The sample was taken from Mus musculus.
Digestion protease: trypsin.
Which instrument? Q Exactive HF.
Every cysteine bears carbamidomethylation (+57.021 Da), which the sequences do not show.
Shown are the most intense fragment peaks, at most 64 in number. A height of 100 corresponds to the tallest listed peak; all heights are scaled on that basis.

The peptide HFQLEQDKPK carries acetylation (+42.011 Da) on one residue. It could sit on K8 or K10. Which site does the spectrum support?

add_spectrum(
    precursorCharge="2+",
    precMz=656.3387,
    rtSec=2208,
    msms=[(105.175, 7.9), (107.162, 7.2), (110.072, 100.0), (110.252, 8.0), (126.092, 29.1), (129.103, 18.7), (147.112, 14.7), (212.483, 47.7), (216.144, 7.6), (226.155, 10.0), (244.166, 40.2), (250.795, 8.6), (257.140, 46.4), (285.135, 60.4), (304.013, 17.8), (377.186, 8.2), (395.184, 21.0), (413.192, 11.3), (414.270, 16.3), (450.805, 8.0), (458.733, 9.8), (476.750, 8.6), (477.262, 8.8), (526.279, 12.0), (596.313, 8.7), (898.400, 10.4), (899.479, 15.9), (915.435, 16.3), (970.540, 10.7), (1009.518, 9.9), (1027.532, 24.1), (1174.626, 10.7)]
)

The ions y1 at 147.112 and y2 at 244.166 fit K8 and not K10. The site is K8: HFQLEQDK[+42.0106]PK.

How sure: 99%
Identified fragments: imm H = 110.072; imm K(ac)-NH3 = 126.092; y1-H2O = 129.103; y1 = 147.112; y2-H2O = 226.155; y2 = 244.166; a2 = 257.140; b2 = 285.135; b3-H2O = 395.184; b3 = 413.192; y3 = 414.270; b4 = 526.279; b7 = 898.400; y7 = 899.479; y8-H2O = 1009.518; y8 = 1027.532; y9 = 1174.626